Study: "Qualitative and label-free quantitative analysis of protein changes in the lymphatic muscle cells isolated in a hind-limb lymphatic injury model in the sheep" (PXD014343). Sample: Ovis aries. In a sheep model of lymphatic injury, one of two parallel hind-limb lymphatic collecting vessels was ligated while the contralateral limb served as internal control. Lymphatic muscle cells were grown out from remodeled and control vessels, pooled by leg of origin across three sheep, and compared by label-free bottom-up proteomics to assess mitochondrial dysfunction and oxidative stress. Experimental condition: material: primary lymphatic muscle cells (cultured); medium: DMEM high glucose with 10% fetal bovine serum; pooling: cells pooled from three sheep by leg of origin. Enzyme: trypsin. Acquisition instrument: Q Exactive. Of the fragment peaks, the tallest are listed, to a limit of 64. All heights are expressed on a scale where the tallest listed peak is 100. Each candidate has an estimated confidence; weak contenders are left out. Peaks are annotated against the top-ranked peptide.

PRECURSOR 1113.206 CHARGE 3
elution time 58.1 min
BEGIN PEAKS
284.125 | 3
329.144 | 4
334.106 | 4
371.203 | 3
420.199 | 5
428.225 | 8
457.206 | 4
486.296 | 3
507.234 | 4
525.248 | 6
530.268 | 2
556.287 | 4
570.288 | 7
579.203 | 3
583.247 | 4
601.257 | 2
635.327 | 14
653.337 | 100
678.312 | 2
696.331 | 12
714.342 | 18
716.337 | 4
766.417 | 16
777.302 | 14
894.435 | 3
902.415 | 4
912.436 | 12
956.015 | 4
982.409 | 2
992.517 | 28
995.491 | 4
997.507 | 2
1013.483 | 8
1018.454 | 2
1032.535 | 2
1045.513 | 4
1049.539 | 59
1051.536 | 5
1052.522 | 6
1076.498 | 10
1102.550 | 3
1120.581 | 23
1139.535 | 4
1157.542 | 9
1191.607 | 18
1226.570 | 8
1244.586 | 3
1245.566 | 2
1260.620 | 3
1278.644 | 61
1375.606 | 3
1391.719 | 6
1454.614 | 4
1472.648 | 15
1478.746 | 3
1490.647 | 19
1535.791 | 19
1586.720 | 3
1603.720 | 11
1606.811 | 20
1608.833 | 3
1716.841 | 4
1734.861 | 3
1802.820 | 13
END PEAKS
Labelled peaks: 284.13 int. GPE, 329.14 int. PSGS, 334.11 int. SMD, 371.20 y3, 420.20 int. PGAGH, 428.23 y4, 457.21 int. PSGSGA, 507.23 int. PGAGHS, 556.29 y6, 570.29 b7, 635.33 y7-H2O, 653.34 y7, 696.33 b9-H2O, 714.34 b9, 766.42 y8, 894.44 b11-H2O, 912.44 b11, 992.52 y10, 995.49 b12-H2O, 1013.48 b12, 1049.54 y11, 1052.52 b13-H2O, 1102.55 y12-H2O, 1120.58 y12, 1139.54 b14-H2O, 1157.54 b14, 1191.61 y13, 1226.57 b15-H2O, 1244.59 b15, 1260.62 y14-H2O, 1278.64 y14, 1375.61 b16, 1391.72 y15, 1472.65 b17-H2O, 1478.75 y16, 1490.65 b17, 1535.79 y17, 1603.72 b18, 1606.81 y18, 1716.84 y19-H2O, 1734.86 y19, 1802.82 b20
Leading candidate: LPSGSGAGSPTTGSSMDIQAGSISAAGPELPGAGHSK
Match probability: 98%
Elemental formula: C138H225N41O53S | Intensity explained: 87% | Bonds covered: 23 of 36 | Measured neutral mass: 3336.596 Da | Stretches of unproven order: L1-A7, G8-S9, P10-T11, G13-S14, P28-E29, G32-A33, H35-K37